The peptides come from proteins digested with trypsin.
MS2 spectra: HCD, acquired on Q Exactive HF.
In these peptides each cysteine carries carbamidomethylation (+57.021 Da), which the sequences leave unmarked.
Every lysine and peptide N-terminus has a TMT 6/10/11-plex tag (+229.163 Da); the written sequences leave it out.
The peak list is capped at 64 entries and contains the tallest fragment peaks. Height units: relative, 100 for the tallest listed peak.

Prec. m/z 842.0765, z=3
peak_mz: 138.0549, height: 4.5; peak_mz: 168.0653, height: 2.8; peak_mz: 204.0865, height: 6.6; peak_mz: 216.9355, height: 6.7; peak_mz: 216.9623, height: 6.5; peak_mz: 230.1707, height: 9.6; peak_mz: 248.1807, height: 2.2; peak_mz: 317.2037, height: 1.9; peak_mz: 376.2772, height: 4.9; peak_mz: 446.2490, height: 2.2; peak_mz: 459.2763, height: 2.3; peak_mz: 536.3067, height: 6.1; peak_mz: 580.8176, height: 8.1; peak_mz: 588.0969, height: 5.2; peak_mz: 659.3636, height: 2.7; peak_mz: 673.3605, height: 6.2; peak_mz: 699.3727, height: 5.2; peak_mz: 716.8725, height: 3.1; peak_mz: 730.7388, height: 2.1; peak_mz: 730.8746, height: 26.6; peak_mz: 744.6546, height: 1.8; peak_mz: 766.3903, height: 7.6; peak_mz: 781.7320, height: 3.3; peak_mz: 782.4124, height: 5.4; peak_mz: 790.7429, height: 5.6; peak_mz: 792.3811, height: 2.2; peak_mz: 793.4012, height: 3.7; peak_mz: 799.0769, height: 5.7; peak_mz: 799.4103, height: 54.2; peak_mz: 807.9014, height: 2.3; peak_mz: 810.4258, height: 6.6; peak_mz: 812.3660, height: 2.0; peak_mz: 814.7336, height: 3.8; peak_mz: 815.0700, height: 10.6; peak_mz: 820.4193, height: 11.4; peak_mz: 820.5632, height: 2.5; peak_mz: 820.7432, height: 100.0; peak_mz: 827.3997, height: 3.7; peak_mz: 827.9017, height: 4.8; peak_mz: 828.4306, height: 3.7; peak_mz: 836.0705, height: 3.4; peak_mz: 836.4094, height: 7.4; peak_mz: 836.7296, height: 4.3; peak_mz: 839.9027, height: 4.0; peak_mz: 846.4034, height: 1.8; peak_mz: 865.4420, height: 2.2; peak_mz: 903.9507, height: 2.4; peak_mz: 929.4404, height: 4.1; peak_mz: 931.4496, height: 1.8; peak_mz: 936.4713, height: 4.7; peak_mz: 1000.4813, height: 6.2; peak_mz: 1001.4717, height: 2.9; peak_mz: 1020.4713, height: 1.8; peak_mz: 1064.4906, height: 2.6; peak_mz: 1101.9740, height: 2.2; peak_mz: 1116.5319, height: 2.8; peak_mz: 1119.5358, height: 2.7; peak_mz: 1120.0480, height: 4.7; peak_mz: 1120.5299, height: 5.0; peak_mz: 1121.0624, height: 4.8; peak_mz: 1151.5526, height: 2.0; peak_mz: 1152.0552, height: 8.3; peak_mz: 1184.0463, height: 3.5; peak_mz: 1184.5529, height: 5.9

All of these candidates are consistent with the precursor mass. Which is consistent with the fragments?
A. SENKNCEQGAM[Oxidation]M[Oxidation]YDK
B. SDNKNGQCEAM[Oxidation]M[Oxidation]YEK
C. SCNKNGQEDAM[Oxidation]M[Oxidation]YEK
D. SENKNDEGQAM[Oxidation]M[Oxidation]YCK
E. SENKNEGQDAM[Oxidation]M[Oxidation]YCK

Option E. b and y ions matched to peaks: 4 for A, 2 for B, 2 for C, 11 for D and 13 for E.

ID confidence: very high, 99%
Ions assigned:
* 376.2772 = y1
* 536.3067 = y2
* 699.3727 = y3
* 846.4034 = y4
* 1064.4906 = y6
* 317.2037 = b1
* 446.2490 = b2
* 459.2763 = b4^2+
* 580.8176 = b6^2+
* 673.3605 = b8^2+
* 730.8746 = b9^2+
* 766.3903 = b10^2+
* 839.9027 = b11^2+
* 782.4124 = y4-CH4SO
* 929.4404 = y5-CH4SO
* 1000.4813 = y6-CH4SO
* 820.7432 = precursor-CH4SO^3+
* 836.0705 = precursor-H2O^3+
* 836.4094 = precursor-NH3^3+
* 230.1707 = tag ion